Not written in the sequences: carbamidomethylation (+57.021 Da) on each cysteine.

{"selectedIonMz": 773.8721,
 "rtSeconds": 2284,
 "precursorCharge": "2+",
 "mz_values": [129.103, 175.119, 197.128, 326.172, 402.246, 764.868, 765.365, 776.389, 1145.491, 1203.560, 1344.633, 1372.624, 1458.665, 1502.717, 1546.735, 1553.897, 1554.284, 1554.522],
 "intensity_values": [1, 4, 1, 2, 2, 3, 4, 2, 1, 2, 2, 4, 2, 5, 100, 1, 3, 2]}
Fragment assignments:
175.12: y(1) +R
402.25: y(3) +VQ
776.39: y(7)
1203.56: y(10) +IYE(+21.98)
1145.49: b(10)
1372.62: b(12) +VQ
197.13: b(2)-H2O
326.17: b(3)-H2O
1344.63: a(12)
764.87: precursor-H2O^2+
765.37: precursor-NH3^2+
1546.74: precursor
Best hit: ITEIYEGTSEVQR with a sodium ion in place of a proton (+21.982 Da); the site is not settled
Match probability: 40%
Next best: another sequence or form (confidence 60%)

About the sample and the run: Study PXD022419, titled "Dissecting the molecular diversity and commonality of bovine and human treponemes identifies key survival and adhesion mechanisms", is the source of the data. Sample conditions: organism: Treponema phagedenis; material: cell pellet. The enzyme used for digestion was trypsin. Instrument = Q Exactive.